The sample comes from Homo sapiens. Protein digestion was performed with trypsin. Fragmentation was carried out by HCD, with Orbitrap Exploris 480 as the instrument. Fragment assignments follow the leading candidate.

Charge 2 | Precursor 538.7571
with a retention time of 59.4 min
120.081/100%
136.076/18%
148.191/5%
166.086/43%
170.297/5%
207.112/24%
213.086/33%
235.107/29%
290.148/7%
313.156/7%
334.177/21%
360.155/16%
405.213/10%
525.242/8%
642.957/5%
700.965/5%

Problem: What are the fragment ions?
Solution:
mz,ion
120.081,F immonium
136.076,Y immonium
166.086,y1
207.112,a2
213.086,int(PD)
235.107,b2
313.156,y2
334.177,b3
360.155,int(FPD)
405.213,b4
525.242,y4

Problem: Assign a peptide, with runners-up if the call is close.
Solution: AYVAFPDFF
Confidence: very high, 99%